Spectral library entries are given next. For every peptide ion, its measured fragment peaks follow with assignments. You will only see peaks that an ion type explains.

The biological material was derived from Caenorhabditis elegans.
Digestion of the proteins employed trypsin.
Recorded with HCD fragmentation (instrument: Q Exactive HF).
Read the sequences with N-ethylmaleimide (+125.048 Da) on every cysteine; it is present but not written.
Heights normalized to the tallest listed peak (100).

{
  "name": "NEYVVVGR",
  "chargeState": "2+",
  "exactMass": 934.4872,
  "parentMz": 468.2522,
  "mz_values": [72.081, 84.045, 87.056, 102.055, 136.076, 175.119, 215.114, 216.098, 226.082, 232.141, 244.093, 314.182, 331.209, 362.206, 390.130, 407.156, 430.277, 529.346, 692.409, 704.357],
  "intensity_values": [92, 23, 45, 44, 56, 25, 8, 69, 32, 21, 66, 8, 31, 6, 8, 35, 84, 89, 100, 8],
  "assignment": ["immonium V", "immonium E-H2O", "a1+", "immonium E", "immonium Y", "y1+", "y2-NH3+", "a2+", "b2-H2O+", "y2+", "b2+", "y3-NH3+", "y3+", "internal YVV", "b3-NH3+", "b3+", "y4+", "y5+", "y6+", "b6+"]
}
Confidence: almost certain, 99%

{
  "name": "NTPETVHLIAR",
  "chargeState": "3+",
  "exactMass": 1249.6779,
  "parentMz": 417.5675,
  "mz_values": [87.056, 102.055, 110.072, 158.092, 171.113, 173.128, 175.119, 181.097, 188.103, 199.071, 199.108, 201.123, 209.092, 216.098, 227.102, 246.156, 251.150, 305.195, 310.139, 328.150, 338.180, 345.869, 354.729, 359.240, 396.247, 405.253, 411.563, 411.894, 427.218, 460.769, 469.774, 472.324, 509.295, 518.301, 564.277, 609.383, 624.300, 677.362, 708.451, 809.499, 938.541],
  "intensity_values": [31, 12, 67, 5, 34, 13, 31, 19, 100, 5, 47, 7, 16, 46, 46, 28, 6, 62, 16, 36, 7, 43, 15, 54, 6, 31, 13, 18, 7, 40, 37, 77, 18, 98, 12, 91, 6, 7, 24, 60, 30],
  "assignment": ["a1+", "immonium E", "immonium H", "y1-NH3+", "internal TP-CO", "internal TV-CO", "y1+", "internal TP-H2O", "a2+", "b2-NH3+", "internal TP", "internal TV", "internal PE-H2O", "b2+", "internal PE", "y2+", "internal HL", "y5++", "internal TPE-H2O", "internal TPE", "internal TVH", "y9+++", "y6++", "y3+", "y7-H2O++", "y7++", "precursor-H2O+++", "precursor-NH3+++", "internal PETV", "y8-H2O++", "y8++", "y4+", "y9-H2O++", "y9++", "internal PETVH", "y5+", "b6-H2O+", "internal PETVHL", "y6+", "y7+", "y8+"]
}
Confidence: almost certain, 99%